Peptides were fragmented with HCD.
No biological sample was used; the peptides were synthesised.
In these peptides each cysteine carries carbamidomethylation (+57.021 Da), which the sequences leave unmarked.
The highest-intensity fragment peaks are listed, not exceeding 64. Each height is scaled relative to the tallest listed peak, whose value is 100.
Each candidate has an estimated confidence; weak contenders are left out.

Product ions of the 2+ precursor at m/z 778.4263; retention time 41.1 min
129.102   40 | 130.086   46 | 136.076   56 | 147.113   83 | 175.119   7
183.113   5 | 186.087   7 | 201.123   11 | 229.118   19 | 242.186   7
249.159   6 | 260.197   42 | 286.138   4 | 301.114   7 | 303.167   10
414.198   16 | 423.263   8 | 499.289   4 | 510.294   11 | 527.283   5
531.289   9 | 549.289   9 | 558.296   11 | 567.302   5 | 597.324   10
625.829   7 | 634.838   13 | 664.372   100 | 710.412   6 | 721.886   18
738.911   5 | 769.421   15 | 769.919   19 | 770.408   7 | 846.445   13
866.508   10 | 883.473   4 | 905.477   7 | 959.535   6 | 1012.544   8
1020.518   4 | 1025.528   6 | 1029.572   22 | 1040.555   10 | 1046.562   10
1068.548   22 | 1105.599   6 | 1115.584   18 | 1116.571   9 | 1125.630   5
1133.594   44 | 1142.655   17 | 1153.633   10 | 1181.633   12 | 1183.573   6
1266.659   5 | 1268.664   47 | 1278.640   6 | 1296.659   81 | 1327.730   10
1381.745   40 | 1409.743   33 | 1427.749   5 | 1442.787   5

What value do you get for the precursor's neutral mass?
Neutral mass: 1554.838 Da; formula: (m/z − 1.00728) × 2.

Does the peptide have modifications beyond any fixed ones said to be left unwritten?
Nope.

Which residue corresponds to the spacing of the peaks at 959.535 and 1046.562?
Taking the difference yields 87.027, in agreement with serine (S), residue mass 87.032.

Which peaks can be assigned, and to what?
y11++ at 664.372 | y1 at 147.113 | b11 at 1296.659 | Imm-Y at 136.076 | a11 at 1268.664 | y1-NH3 at 130.086 | b10 at 1133.594 | y2 at 260.197 | a12 at 1381.745 | y1-H2O at 129.102 | b12 at 1409.743 | y8 at 1029.572 | b2 at 229.118 | precursor-NH3++ at 769.919 | b10-H2O at 1115.584 | y12++ at 721.886 | y9 at 1142.655 | b4 at 414.198 | precursor-H2O++ at 769.421 | b7 at 846.445 | b10-H2O++ at 558.296 | y4 at 510.294 | a2 at 201.123 | b9 at 1046.562 | y7 at 866.508 | y5 at 597.324 | y11 at 1327.730 | b10-NH3 at 1116.571 | y8-NH3 at 1012.544 | y3 at 423.263 | GQ internal at 186.087 | DGQ internal at 301.114 | y2-H2O at 242.186 | a10 at 1105.599 | b8 at 959.535 | b11-H2O at 1278.640 | y6 at 710.412 | b10++ at 567.302 | b5 at 527.283 | y9-NH3 at 1125.630 | b3 at 286.138 | a5 at 499.289

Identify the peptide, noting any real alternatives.
LDGQLYRLSSYIK (very high, 99%)

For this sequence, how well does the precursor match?
The error is -1.6 ppm, given a calculated m/z of 778.4276.

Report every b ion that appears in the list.
b2, b3, b4, b5, b7, b8, b9, b10, b11 and b12.

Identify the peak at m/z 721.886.
m/z 721.886 corresponds to y12++, i.e. the last 12 residues (DGQLYRLSSYIK), charge 2+.